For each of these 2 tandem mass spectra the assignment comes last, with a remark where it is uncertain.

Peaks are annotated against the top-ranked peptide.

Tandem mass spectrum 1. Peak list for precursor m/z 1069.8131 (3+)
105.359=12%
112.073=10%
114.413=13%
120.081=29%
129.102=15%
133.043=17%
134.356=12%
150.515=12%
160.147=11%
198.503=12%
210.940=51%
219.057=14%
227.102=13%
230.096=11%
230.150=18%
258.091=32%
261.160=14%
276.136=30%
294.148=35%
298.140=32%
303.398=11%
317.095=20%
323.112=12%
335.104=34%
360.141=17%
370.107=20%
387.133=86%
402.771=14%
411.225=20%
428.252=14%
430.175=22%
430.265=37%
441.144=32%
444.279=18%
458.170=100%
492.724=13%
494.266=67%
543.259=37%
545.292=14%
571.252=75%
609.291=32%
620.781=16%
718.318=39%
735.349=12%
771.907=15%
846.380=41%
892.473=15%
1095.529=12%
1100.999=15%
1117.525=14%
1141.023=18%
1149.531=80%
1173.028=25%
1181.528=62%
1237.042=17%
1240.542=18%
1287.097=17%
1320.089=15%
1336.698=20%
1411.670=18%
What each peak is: b3 at 387.133, y4 at 494.266, y4-CH4SO at 430.265, y2 at 294.148, y5 at 609.291, b2 at 258.091, y2-H2O at 276.136, imm. F at 120.081, y2-CH4SO at 230.150, y10 at 1240.542, a1 at 133.043, y10²⁺ at 620.781, y1-H2O at 129.102, y5-CH4SO at 545.292, a2 at 230.096
Shortlist:
1. C(+57.02)PESLFQPSFLGMESTGVHETTYN(+0.98)SIM(+15.99)K, tentative, 60%
2. something unlisted, tentative, 40%
Observed mass: 3206.417 Da

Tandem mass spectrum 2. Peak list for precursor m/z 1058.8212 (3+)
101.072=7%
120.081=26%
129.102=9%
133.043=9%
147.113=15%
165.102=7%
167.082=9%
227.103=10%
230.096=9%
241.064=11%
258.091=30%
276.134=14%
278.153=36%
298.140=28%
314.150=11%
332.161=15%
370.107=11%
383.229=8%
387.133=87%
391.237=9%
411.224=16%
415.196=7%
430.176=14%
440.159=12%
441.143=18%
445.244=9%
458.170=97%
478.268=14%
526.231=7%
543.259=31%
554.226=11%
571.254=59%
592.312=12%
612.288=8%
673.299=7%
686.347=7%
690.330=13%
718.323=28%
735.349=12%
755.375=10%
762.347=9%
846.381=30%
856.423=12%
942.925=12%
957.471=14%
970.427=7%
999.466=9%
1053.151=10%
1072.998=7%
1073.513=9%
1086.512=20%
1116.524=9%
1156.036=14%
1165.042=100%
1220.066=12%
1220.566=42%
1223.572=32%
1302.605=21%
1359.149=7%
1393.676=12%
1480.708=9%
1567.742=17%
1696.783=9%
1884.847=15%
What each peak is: y2 at 278.153, y10 at 1223.572, b3 at 298.140, imm. F at 120.081, y9 at 1086.512, int. PSF at 332.161, y1 at 147.113, y8 at 957.471, y4 at 478.268, y12²⁺ at 690.330, y7 at 856.423, y5 at 592.312, int. PSF-H2O at 314.150, y6 at 755.375, int. PSFL at 445.244, y1-H2O at 129.102, y3 at 391.237, y10²⁺ at 612.288, imm. Q at 101.072
Shortlist:
1. APEAM(+15.99)FQPSFLGMEQNGVHETTYNSIMK as its M+1 isotope, fairly confident, 90%
Elemental formula: C138H209N35O45S3 | Calculated monoisotopic mass: 3172.4304 Da | Observed mass: 3173.442 Da (M+1 peak)

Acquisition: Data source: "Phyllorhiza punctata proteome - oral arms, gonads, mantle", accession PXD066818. Sample conditions: organism: Phyllorhiza punctata; material: mantle; setting: aquarium-maintained adults. Cleavage enzyme: trypsin. Data were collected on Q Exactive HF.